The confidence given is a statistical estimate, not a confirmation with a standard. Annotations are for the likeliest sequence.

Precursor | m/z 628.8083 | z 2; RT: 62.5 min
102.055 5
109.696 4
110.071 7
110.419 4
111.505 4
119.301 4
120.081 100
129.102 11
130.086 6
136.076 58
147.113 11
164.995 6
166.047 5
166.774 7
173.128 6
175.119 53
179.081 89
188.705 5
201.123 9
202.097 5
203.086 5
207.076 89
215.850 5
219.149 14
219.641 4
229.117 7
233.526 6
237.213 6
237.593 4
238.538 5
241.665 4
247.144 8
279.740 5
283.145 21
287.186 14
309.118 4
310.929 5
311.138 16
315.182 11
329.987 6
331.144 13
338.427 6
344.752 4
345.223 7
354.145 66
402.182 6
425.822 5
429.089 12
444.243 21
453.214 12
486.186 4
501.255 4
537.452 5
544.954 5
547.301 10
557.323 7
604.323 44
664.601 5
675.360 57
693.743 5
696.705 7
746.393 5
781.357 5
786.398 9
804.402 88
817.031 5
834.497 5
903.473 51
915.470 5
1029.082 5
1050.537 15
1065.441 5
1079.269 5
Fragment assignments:
m/z 175.119: y1+
m/z 345.223: y3+
m/z 547.301: y5+
m/z 604.323: y6+
m/z 675.360: y7+
m/z 804.402: y8+
m/z 903.473: y9+
m/z 1050.537: y10+
m/z 207.076: b1+
m/z 354.145: b2+
m/z 453.214: b3+
m/z 781.357: b7+
m/z 786.398: y8-H2O+
m/z 179.081: a1+
m/z 201.123: internal-VE-CO
m/z 203.086: internal-AM
m/z 219.149: internal-FV-CO
m/z 229.117: internal-VE
m/z 247.144: internal-FV
m/z 331.144: internal-AGAM
m/z 102.055: imm. E
m/z 120.081: imm. F
m/z 136.076: imm. Y
Leading candidate: [+43.0058]-YFVEAGAMAVR (firm)
PTMs: carbamylation on the N-terminus
Monoisotopic mass: 1255.6019 Da
Mass error: +0.1 ppm
Share of listed intensity explained: 71%
Taxon: Homo sapiens

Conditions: Source species: Homo sapiens. Sample details: clinical group: histologically normal; time: adult; material: CD4+ T cells; extract: basic reversed-phase peptide fractionation; method: basic reversed-phase fractionation, LTQ Orbitrap Velos; fraction: 12. The sample was digested using trypsin. Fragmentation used: HCD.